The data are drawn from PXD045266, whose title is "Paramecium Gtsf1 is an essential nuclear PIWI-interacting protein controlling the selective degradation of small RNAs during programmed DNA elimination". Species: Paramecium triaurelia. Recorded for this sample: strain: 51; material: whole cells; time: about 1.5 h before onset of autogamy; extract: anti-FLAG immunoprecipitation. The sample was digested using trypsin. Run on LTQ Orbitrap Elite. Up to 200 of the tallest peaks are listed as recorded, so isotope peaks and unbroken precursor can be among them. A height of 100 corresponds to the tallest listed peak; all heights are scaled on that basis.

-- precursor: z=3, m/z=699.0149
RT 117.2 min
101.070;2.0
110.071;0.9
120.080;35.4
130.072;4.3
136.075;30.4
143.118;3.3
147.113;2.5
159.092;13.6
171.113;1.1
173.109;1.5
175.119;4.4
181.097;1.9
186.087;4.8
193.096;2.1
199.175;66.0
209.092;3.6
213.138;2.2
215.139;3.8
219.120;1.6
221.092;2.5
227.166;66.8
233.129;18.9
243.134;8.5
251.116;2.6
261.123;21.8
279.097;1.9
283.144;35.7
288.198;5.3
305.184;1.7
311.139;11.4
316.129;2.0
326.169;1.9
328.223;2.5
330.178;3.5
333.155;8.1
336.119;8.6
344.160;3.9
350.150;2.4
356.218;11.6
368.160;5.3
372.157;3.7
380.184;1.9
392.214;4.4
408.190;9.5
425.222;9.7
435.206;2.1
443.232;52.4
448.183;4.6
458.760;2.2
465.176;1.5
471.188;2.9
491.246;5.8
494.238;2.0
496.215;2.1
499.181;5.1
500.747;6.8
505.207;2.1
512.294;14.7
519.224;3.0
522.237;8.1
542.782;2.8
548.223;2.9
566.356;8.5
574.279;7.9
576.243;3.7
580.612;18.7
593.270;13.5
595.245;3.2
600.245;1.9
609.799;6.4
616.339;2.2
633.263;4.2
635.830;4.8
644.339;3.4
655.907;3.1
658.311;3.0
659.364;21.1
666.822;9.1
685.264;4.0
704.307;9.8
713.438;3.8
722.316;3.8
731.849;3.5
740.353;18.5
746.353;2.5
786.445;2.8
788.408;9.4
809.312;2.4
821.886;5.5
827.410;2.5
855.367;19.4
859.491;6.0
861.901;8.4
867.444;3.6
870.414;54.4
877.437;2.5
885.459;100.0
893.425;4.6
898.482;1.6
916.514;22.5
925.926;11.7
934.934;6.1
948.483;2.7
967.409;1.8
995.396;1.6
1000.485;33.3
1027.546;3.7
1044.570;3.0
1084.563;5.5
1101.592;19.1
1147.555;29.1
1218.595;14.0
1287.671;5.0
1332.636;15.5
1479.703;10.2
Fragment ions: [(110.07, "H immonium"), (120.08, "F immonium"), (136.08, "Y immonium"), (175.12, "y1"), (186.09, "int(NA)"), (215.14, "int(LE-CO)"), (233.13, "int(PY-CO)"), (243.13, "int(LE)"), (261.12, "int(PY)"), (283.14, "int(YF-CO)"), (311.14, "int(YF)"), (328.22, "a3"), (333.16, "int(FNA)"), (356.22, "b3"), (408.19, "int(PYF)"), (443.23, "y7 2+"), (448.18, "int(NAFD)"), (496.22, "int(YFNA)"), (500.75, "y8 2+"), (512.29, "y4"), (522.24, "int(PYFN)"), (574.28, "y9 2+"), (580.61, "y14 3+"), (593.27, "int(PYFNA)"), (609.80, "y10 2+"), (616.34, "b5"), (658.31, "y11-NH3 2+"), (659.36, "y5"), (666.82, "y11 2+"), (731.85, "y12-NH3 2+"), (740.35, "y12 2+"), (788.41, "y6"), (821.89, "y13 2+"), (861.90, "y14-NH3 2+"), (867.44, "y7-H2O"), (870.41, "y14 2+"), (885.46, "y7"), (925.93, "y15-H2O 2+"), (934.93, "y15 2+"), (948.48, "b8"), (1000.49, "y8"), (1147.56, "y9"), (1218.60, "y10"), (1332.64, "y11"), (1479.70, "y12")]
Plausible peptides:
  ILEPYFNAFDPEFSHLR (0.99)
Calculated monoisotopic mass: 2094.0211 Da
Precursor mass error: +0.9 ppm
Backbone bonds with an ion: 13 of 16
Precursor neutral mass: 2094.023 Da